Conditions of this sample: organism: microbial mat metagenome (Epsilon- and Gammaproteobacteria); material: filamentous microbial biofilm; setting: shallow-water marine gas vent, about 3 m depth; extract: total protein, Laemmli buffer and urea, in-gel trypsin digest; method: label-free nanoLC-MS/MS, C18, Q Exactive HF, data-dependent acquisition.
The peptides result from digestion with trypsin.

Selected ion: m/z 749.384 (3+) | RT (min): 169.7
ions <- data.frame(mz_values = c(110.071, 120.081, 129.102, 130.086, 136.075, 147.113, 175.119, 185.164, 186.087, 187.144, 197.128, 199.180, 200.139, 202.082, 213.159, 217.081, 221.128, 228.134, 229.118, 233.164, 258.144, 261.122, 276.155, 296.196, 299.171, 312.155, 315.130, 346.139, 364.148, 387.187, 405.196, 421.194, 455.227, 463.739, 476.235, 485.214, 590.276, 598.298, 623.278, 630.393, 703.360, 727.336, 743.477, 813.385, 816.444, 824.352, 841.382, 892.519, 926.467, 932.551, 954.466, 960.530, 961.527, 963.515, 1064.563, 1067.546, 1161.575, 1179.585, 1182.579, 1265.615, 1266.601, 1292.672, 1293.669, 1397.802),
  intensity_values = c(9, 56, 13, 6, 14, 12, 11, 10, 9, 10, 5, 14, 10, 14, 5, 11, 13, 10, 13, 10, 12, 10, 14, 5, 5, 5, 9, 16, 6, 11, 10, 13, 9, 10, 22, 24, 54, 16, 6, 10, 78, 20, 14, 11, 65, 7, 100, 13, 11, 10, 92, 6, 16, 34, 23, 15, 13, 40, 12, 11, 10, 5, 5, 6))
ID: FAHEIENIIDTFLINAEEK (confidence 99%)
Modifications: none
Elemental formula: C102H156N24O33
Calculated mass: 2245.1267 Da
Bonds covered: 15 of 18
Measured neutral mass: 2245.130 Da
Peak identities: 110.071 [H immonium] | 120.081 [F immonium] | 129.102 [y1-18] | 130.086 [y1-17] | 147.113 [y1] | 186.087 [internal-NA] | 200.139 [internal-NI-28] | 217.081 [internal-DT] | 228.134 [internal-NI] | 229.118 [internal-ID] | 258.144 [y2-18] | 276.155 [y2] | 299.171 [internal-INA] | 315.130 [internal-NAE] | 346.139 [internal-DTF-18] | 364.148 [internal-DTF] | 387.187 [y3-18] | 405.196 [y3] | 421.194 [b7^2] | 476.235 [y4] | 485.214 [b4] | 590.276 [y5] | 598.298 [b5] | 703.360 [y6] | 727.336 [b6] | 813.385 [a7] | 816.444 [y7] | 824.352 [b7-17] | 841.382 [b7] | 926.467 [a8] | 954.466 [b8] | 963.515 [y8] | 1064.563 [y9] | 1067.546 [b9] | 1161.575 [y10-18] | 1179.585 [y10] | 1182.579 [b10] | 1265.615 [b11-18] | 1266.601 [b11-17] | 1292.672 [y11] | 1293.669 [y11 iso1]